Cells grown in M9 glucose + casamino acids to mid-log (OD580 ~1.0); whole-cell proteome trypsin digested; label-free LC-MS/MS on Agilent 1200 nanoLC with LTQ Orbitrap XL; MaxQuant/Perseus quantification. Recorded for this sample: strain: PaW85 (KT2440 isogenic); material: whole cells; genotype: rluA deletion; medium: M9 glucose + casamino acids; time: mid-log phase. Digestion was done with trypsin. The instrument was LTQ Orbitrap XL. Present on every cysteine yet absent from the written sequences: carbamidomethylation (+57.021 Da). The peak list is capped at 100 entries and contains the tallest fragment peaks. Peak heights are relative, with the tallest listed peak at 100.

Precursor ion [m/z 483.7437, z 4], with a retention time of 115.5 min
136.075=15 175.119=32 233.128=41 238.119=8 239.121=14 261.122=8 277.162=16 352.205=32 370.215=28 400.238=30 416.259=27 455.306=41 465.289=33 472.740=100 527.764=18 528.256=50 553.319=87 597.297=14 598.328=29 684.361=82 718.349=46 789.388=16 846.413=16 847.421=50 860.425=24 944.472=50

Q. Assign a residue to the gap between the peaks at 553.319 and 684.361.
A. It works out to 131.042, which fits methionine (M) (residue mass 131.040).

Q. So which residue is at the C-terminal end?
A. Arginine (R)

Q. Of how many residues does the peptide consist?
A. Peptide length = 16 residues.

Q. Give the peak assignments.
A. imm(Y) at 136.075 | y1 at 175.119 | internal PY-CO at 233.128 | internal PY at 261.122 | y4++ at 277.162 | y3 at 416.259 | y7++ at 472.740 | y8-NH3++ at 528.256 | y4 at 553.319 | y14+++ at 597.297 | b6 at 598.328 | y5 at 684.361 | y6 at 847.421 | b8 at 860.425 | y7 at 944.472

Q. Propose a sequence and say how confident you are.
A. AALRGEFDQPYMHQLR
Estimated probability: 99%
Not ruled out: none found

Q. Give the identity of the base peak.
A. m/z 472.740: y7++, the last 7 residues (PYMHQLR), charge 2+.

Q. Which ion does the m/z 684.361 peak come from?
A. That peak, m/z 684.361, is y5: the last 5 residues (MHQLR), charge 1+.

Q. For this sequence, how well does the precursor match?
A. The m/z should be 483.7441 in theory, so the error is -0.8 ppm.

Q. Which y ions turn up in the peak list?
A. y1, y3, y4, y5, y6, y7 and y14.